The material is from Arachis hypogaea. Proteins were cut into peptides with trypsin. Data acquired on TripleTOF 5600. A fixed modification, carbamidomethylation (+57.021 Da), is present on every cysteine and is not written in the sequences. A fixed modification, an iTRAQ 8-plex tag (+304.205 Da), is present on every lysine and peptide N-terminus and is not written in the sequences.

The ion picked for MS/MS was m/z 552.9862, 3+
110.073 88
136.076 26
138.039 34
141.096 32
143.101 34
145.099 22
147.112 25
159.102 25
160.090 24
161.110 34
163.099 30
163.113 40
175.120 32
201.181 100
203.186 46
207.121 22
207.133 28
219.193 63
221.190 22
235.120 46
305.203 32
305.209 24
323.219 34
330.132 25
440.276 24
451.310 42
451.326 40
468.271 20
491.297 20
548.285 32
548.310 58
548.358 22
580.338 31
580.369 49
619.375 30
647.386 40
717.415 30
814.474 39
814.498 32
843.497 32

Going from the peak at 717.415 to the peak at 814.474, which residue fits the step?
The gap comes to 97.059. The residue that fits is proline (P), residue mass 97.053.

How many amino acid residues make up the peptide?
Residue count: 9.

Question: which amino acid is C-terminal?
That is lysine (K).

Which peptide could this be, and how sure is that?
WGVPVPHEK
Confidence: confident
Competing matches: none in contention

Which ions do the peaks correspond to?
ion	m/z
y(1)	451.310
y(2)	580.369
y(3)	717.415
y(4)	814.474
b(1)	491.297
b(2)	548.310
b(3)	647.386
b(5)	843.497
a(3)	619.375
imm. H	110.073

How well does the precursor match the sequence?
The mass error is -14.5 ppm, as the calculated m/z is 552.9942.

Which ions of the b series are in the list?
b1, b2, b3 and b5.